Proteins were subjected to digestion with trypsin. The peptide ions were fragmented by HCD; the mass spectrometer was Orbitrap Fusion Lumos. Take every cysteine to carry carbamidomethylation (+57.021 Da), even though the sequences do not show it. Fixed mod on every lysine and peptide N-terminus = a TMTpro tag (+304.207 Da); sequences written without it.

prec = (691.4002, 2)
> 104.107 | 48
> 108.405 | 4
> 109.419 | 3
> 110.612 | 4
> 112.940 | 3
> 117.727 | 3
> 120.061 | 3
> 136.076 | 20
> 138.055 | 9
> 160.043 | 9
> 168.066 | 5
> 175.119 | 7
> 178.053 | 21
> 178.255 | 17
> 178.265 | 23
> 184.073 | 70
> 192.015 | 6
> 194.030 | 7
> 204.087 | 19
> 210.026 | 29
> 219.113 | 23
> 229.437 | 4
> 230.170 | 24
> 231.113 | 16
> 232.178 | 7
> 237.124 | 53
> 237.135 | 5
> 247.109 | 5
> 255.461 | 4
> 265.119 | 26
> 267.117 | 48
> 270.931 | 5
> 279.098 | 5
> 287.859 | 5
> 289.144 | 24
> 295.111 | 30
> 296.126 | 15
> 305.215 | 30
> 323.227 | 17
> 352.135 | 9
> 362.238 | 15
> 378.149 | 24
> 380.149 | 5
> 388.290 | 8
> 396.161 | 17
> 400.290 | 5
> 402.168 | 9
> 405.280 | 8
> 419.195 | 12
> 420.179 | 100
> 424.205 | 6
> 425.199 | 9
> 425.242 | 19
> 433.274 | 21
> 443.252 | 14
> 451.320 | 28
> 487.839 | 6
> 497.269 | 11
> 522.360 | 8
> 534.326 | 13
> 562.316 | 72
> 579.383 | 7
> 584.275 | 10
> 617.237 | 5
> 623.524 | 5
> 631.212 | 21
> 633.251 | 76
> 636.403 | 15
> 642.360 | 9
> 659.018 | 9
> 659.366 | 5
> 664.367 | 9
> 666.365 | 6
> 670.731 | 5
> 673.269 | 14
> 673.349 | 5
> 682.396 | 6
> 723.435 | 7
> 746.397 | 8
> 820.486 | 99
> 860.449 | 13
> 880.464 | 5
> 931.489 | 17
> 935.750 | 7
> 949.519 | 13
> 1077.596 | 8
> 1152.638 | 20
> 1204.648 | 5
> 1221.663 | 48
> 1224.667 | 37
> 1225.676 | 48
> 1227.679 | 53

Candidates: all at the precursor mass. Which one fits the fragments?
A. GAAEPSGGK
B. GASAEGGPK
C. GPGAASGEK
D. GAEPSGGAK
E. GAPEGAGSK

Option D, GAEPSGGAK. Ion types: b and y; matched: 5 for A, 5 for B, 3 for C, 14 for D and 7 for E.

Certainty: 0.99
Fragment assignments:
- 820.486: y6
- 562.316: b3
- 305.215: whole tag
- 451.320: y1
- 433.274: b2
- 931.489: b8
- 636.403: y4
- 362.238: b1
- 949.519: y7
- 534.326: a3
- 860.449: b7
- 522.360: y2
- 746.397: b5
- 405.280: a2
- 579.383: y3
- 723.435: y5
- 682.396: precursor-H2O 2+
- 659.366: b4